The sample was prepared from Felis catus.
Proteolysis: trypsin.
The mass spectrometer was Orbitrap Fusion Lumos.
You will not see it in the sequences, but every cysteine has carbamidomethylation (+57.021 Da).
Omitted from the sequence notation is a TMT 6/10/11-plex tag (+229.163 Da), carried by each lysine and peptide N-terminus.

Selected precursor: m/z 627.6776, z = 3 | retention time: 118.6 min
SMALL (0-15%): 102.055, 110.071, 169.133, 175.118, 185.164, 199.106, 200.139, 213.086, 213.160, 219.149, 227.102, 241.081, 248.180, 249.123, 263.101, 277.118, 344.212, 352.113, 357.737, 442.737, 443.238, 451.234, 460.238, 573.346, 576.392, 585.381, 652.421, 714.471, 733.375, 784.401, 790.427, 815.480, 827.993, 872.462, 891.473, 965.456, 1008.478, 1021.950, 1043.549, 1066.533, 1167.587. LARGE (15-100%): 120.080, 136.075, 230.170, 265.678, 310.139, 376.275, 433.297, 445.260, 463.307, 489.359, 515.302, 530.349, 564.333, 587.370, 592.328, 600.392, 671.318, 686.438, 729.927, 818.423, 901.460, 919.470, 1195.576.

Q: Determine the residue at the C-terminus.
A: K = lysine.

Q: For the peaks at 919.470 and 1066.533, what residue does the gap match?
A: Here the gap is 147.063, a match for phenylalanine (F) with its residue mass of 147.068.

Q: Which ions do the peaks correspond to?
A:
mz,ion
102.055,imm. E
120.080,imm. F
199.106,internal PE-CO
227.102,internal PE
230.170,tag ion
249.123,internal TF
265.678,y3++
277.118,internal FE
376.275,y1
433.297,y2
445.260,b3
530.349,y3
564.333,a4
587.370,y4
592.328,b4
686.438,y5
790.427,a6
815.480,y6
818.423,b6
891.473,a7
901.460,b7-H2O
919.470,b7
1066.533,b8
1167.587,a9
1195.576,b9

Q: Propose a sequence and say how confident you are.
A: GTGFPETFEVGPGK [0.99]

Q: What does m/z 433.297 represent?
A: The ion at m/z 433.297 is y2, corresponding to the last 2 residues (GK), charge 1+.

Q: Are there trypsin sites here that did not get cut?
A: Zero.

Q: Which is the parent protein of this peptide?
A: Malonyl-CoA:ACP transacylase (MAT) domain-containing protein (MCAT, A0ABI7ZQP1), residues 339 to 352.